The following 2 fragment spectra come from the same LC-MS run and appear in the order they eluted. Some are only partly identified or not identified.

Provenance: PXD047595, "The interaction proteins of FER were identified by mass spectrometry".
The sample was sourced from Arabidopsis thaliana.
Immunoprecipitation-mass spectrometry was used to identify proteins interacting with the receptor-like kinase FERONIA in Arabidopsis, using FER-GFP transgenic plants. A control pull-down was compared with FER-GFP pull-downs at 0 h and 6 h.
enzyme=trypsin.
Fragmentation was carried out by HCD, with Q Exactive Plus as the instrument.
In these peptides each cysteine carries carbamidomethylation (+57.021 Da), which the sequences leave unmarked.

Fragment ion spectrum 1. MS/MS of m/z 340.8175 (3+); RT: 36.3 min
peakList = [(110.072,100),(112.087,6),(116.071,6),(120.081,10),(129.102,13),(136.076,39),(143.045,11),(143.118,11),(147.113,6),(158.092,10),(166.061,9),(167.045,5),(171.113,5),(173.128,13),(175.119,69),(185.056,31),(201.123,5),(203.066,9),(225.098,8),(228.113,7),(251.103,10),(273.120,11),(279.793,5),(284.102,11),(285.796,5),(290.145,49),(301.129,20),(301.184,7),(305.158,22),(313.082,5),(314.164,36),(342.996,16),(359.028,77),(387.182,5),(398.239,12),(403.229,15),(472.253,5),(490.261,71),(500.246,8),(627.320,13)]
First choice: no confident match

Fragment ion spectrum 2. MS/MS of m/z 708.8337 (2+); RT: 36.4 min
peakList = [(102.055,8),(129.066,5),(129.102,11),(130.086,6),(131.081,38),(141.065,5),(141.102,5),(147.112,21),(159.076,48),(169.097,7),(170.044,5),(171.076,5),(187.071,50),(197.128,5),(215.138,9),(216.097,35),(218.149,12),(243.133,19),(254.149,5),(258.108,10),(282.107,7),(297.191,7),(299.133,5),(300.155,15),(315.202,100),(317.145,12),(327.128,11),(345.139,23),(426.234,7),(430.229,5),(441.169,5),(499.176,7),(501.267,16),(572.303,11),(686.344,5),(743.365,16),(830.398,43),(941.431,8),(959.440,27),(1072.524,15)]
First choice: unidentified